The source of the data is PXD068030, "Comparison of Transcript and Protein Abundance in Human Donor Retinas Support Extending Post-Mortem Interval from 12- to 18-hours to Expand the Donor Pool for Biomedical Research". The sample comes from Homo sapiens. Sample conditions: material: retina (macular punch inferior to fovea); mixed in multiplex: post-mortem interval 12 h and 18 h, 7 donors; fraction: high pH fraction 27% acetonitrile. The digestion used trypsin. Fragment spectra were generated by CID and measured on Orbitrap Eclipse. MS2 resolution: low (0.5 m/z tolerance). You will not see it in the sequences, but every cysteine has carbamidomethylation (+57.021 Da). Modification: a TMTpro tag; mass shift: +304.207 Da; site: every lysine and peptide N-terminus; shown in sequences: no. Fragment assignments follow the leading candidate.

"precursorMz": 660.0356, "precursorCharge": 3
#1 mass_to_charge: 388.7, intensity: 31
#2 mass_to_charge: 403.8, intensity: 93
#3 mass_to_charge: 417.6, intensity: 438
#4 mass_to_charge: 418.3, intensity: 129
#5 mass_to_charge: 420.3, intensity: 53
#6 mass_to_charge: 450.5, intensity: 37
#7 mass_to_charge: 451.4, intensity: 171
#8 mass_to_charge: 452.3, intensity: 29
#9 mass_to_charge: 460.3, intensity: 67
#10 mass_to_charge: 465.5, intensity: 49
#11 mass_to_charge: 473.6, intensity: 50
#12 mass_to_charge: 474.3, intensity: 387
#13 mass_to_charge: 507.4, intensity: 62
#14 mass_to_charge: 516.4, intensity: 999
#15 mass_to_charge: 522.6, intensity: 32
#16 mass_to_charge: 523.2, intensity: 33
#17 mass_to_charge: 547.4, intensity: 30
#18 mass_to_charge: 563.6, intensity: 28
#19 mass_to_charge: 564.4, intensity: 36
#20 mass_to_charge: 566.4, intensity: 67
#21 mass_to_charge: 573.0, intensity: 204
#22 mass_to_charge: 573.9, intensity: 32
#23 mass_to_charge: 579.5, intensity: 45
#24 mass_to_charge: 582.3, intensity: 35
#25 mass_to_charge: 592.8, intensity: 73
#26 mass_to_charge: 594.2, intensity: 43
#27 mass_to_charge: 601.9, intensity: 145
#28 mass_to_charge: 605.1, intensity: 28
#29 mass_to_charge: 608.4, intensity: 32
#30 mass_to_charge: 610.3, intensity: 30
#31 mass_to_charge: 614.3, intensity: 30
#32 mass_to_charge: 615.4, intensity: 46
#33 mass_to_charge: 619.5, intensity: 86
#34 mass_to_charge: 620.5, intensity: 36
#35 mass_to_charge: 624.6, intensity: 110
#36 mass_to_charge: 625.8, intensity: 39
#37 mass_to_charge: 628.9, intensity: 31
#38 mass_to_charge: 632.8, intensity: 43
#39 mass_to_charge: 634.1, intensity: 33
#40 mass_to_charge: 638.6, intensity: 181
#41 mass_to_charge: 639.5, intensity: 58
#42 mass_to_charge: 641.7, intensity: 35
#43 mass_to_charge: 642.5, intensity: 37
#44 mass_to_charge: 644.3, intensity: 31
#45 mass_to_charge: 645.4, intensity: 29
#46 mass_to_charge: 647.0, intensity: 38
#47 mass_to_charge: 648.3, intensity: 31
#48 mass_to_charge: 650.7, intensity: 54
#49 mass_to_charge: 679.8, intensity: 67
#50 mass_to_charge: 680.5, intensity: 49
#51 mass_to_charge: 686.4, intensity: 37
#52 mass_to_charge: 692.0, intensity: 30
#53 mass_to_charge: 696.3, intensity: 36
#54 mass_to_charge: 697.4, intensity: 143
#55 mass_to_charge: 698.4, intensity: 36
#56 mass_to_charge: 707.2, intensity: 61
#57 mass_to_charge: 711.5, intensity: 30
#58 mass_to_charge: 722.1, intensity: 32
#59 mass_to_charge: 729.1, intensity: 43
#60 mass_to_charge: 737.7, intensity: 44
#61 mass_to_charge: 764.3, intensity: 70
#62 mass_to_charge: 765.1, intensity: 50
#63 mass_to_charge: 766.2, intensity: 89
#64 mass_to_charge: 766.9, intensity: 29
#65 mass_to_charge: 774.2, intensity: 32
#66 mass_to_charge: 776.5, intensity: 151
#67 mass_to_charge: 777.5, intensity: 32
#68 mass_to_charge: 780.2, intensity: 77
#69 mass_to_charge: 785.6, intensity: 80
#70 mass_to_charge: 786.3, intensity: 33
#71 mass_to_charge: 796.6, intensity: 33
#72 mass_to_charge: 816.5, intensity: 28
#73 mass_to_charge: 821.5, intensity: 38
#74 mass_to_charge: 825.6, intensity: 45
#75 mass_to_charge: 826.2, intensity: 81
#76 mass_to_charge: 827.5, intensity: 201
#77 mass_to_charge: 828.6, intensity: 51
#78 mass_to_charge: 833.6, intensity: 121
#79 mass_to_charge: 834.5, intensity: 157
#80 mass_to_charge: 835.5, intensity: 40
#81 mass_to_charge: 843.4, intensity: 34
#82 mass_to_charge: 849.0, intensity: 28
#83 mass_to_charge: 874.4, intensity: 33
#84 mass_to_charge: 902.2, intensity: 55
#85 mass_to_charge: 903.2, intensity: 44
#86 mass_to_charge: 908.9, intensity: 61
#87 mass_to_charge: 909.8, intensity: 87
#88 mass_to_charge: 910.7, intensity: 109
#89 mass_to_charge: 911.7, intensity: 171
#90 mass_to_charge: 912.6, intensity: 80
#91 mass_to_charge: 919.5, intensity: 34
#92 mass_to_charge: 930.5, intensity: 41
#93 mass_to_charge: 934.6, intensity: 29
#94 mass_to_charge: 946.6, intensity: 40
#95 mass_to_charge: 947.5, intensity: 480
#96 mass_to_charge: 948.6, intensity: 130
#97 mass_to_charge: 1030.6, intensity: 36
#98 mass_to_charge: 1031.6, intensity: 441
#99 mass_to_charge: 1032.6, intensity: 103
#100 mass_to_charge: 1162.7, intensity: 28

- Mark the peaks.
  451.4 y1 +K; 566.4 y2 +D; 776.5 y4 +PL; 833.6 y5 +G; 934.6 y6 +T; 1031.6 y7 +P; 516.4 y7^2; 573.0 y8^2 +L; 420.3 b1 +D; 697.4 b3 +YN; 834.5 b4 +H; 947.5 b5 +L; 474.3 b5^2; 601.9 b8^2 +PTG; 930.5 b5-17; 417.6 b4^2 or y5^2; 452.3 y1 13C; 777.5 y4 13C; 835.5 b4 13C; 948.6 b5 13C; 1032.6 y7 13C

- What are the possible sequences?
  DYNHLPTGPLDK, probability 0.99